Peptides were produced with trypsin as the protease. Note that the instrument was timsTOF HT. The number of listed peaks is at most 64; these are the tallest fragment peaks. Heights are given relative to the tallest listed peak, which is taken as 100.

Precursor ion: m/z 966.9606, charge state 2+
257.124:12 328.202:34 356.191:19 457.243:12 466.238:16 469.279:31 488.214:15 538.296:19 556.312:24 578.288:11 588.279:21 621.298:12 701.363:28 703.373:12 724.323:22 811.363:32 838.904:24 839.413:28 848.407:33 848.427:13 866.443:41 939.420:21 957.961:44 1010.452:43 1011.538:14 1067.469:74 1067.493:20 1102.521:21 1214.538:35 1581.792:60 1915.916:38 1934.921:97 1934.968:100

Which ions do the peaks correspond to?
mz,ion
466.238,y3+ +YQR
724.323,y5+ +EE
811.363,y6+ +S
939.420,y7+ +Q
1010.452,y8+ +A
1067.469,y9+ +G
1214.538,y10+ +F
838.904,y14++
257.124,b3+ +ANA
356.191,b4+ +V
469.279,b5+ +L
556.312,b6+ +S
866.443,b8+ +YF
538.296,b6-H2O+
701.363,b7-H2O+
848.427,b8-H2O+
957.961,precursor-H2O++
839.413,y14++ isotope

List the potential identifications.
ANAVLSYFGAQSEEYQR (99%)

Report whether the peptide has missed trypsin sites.
None.